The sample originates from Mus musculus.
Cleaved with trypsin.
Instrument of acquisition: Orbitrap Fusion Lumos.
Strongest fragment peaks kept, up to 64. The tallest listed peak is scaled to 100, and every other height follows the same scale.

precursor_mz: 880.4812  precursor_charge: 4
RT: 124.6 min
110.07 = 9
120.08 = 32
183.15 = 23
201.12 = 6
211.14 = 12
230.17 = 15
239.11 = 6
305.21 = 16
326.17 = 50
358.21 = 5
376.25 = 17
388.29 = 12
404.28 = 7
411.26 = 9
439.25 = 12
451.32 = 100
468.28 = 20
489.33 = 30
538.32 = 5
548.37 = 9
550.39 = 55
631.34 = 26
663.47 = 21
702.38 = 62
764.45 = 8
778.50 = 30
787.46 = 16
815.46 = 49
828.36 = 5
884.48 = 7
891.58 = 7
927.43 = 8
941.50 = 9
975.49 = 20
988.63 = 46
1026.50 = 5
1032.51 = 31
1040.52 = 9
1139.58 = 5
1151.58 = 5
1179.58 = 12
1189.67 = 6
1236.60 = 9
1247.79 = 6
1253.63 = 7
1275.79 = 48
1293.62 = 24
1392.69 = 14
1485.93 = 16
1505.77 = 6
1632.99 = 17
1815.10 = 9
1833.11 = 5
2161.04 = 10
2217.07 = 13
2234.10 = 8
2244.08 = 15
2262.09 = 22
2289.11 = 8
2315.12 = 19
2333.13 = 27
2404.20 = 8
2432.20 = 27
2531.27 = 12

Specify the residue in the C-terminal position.
Lysine, written K.

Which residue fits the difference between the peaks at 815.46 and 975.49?
Observed difference: 160.03. Matching residue: cysteine (C) with carbamidomethylation. Residue mass: 160.03.

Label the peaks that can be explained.
110.07 (imm H), 120.08 (imm F), 183.15 (internal PL-CO), 201.12 (internal LS), 211.14 (internal PL), 239.11 (internal TH), 305.21 (intact tag), 326.17 (internal PLD), 439.25 (internal PLDL), 451.32 (y(1)), 468.28 (b(1)), 538.32 (internal PLDLV), 550.39 (y(2)), 631.34 (b(2)), 663.47 (y(3)), 702.38 (b(3)), 778.50 (y(4)), 787.46 (a(4)), 815.46 (b(4)), 891.58 (y(5)), 975.49 (b(5)), 988.63 (y(6)), 1032.51 (b(6)), 1151.58 (a(7)), 1179.58 (b(7)), 1236.60 (b(8)), 1293.62 (b(9)), 1392.69 (b(10)), 1505.77 (b(11)), 2161.04 (b(17)), 2234.10 (a(18)), 2244.08 (b(18)-H2O), 2262.09 (b(18)), 2315.12 (b(19)-H2O), 2333.13 (b(19)), 2404.20 (a(20)), 2432.20 (b(20)), 2531.27 (b(21))

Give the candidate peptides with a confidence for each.
(+304.21)-YYALC(+57.02)GFGGVLSC(+57.02)GLTHTAVVPLDLVK(+304.21) (firm, 99%)

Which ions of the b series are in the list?
b1, b2, b3, b4, b5, b6, b7, b8, b9, b10, b11, b17, b18, b19, b20 and b21.

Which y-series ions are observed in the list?
y1, y2, y3, y4, y5 and y6.